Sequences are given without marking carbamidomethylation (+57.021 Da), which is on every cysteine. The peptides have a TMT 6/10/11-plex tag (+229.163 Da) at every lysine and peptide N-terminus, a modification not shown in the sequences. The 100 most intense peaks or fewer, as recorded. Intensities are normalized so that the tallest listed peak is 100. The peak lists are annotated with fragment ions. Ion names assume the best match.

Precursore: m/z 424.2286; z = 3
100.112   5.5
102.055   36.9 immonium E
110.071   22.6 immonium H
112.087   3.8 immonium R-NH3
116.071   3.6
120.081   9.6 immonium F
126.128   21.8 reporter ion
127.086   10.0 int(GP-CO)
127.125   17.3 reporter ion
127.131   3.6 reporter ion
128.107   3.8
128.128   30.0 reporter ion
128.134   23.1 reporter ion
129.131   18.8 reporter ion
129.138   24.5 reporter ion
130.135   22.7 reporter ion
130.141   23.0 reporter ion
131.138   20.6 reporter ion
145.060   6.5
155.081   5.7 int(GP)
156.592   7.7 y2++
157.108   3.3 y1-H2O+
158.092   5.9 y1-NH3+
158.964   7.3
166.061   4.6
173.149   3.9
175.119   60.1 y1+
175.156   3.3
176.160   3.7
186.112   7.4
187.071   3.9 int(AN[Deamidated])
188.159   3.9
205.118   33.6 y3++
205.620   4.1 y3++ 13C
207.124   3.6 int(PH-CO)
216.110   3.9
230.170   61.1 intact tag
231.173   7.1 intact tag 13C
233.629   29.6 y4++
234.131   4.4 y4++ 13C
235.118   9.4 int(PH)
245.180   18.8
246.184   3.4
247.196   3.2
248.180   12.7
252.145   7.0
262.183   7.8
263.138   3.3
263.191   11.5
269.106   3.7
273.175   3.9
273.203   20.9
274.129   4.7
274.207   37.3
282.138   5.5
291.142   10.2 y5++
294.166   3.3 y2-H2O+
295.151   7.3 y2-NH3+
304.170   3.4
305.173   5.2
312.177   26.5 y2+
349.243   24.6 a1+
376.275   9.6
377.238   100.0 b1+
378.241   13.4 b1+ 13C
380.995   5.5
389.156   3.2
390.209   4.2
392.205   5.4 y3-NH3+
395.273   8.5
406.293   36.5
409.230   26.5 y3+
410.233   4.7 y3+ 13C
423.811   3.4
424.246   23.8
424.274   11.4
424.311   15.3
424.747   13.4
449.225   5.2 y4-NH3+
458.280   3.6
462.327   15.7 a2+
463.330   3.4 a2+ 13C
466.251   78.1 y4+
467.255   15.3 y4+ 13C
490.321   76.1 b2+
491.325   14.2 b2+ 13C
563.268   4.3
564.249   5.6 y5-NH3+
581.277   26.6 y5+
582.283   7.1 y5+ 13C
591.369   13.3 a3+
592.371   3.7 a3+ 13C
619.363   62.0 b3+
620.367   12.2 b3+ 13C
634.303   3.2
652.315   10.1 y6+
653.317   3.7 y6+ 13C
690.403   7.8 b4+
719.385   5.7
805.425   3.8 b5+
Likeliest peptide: FLEAN[Deamidated]GPHR
Reliability: confident, 99%
Mods: deamidation on N5 | Molecular formula: C54[13C]4H88N15[15N]O16 | Monoisotopic mass: 1269.6669 Da | Error: -2.3 ppm | Intensity explained: 75% | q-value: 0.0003 | Order not shown by the fragments: none

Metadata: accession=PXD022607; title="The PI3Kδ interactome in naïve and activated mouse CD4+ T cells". The biological source of the sample is Mus musculus. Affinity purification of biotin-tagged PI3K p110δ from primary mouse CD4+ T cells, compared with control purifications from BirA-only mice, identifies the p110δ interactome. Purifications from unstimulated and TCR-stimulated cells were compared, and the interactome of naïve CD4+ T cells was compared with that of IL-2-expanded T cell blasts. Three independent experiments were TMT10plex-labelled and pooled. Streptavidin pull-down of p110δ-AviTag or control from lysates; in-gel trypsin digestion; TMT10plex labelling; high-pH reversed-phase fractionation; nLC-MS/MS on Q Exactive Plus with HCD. Experimental condition: material: CD4+ T cell blasts; extract: streptavidin affinity purification; mixed: p110δ-AviTag vs control pull-down, unstimulated vs TCR-stimulated. The protease used was trypsin. Data were collected with HCD fragmentation on Q Exactive Plus.